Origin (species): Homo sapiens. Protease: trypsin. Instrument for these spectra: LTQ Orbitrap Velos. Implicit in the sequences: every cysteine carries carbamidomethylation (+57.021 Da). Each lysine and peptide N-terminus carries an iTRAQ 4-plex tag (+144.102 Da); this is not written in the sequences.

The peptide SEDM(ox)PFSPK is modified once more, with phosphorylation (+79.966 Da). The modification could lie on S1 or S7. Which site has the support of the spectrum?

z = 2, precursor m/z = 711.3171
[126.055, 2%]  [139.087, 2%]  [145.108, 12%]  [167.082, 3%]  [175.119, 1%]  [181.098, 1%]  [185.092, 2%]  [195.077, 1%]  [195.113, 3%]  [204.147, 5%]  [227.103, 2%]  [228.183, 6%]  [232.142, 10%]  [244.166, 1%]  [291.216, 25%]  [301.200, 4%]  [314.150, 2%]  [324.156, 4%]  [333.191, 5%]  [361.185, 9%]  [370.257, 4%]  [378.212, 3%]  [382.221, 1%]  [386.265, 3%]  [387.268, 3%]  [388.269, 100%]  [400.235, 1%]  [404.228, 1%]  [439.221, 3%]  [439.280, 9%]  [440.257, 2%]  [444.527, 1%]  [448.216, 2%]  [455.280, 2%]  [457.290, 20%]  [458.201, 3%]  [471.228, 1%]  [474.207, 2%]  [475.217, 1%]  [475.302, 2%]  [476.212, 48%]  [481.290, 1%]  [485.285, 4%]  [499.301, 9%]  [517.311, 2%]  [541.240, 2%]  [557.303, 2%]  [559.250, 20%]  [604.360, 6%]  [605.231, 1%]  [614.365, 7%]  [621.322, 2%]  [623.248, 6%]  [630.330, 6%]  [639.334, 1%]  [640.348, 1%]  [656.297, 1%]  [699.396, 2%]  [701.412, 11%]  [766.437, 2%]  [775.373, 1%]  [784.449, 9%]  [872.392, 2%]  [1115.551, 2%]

Site assignment: S7 (SEDM(ox)PFS(ph)PK). S7, not S1, is consistent with b1 at 232.142, b2 at 361.185 and b3 at 476.212.

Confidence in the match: 0.99
Marked peaks: {"a1": 204.147, "b1": 232.142, "y1": 291.216, "a2": 333.191, "b2": 361.185, "y2-H2O": 370.257, "y2": 388.269, "a3": 448.216, "y3-H3PO4": 457.290, "b3-H2O": 458.201, "b3": 476.212, "b4-CH4SO": 559.250, "y4-H3PO4": 604.360, "b4-H2O": 605.231, "b4": 623.248, "y5-H3PO4": 701.412}